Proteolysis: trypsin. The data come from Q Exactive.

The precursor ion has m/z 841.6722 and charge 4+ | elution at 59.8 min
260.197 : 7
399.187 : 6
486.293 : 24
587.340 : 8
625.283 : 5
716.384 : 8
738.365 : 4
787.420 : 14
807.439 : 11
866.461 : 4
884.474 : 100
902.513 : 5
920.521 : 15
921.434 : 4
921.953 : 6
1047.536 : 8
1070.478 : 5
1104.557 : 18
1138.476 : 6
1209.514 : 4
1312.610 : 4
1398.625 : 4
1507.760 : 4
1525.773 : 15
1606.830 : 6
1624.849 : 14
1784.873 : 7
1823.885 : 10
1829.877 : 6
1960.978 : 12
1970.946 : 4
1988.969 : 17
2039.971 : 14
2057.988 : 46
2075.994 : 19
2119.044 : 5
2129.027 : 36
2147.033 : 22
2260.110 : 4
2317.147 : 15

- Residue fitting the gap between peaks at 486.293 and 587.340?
  The difference is 101.047, which corresponds to threonine (T), residue mass 101.048.

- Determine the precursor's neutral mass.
  A neutral mass of 3362.660 Da follows from (m/z − 1.00728) × 4.

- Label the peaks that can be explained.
  260.197 [y2] | 399.187 [PAET internal] | 486.293 [y4] | 587.340 [y5] | 625.283 [PAETPE internal] | 716.384 [y6] | 787.420 [y7] | 807.439 [b7] | 866.461 [y8-H2O] | 884.474 [y8] | 902.513 [b8-H2O] | 920.521 [b8] | 1047.536 [y9] | 1104.557 [y10] | 1507.760 [b13-H2O] | 1525.773 [b13] | 1606.830 [b14-H2O] | 1624.849 [b14] | 1784.873 [b15] | 1823.885 [b16-H2O] | 1960.978 [a17] | 1970.946 [b17-H2O] | 1988.969 [b17] | 2057.988 [b18-H2O] | 2075.994 [b18] | 2119.044 [a19] | 2129.027 [b19-H2O] | 2147.033 [b19] | 2260.110 [b20] | 2317.147 [b21]

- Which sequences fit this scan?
  EVLNTLHIPQNHEVC[Carbamidomethyl]GFSALGYPAETPEIK
Est. probability: 99%

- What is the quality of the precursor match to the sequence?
  The calculated m/z equals 841.6724; accordingly, the error equals -0.2 ppm.

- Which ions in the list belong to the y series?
  y2, y4, y5, y6, y7, y8, y9 and y10.

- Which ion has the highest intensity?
  m/z 884.474 is assigned as y8, that is, the last 8 residues (PAETPEIK), charge 1+.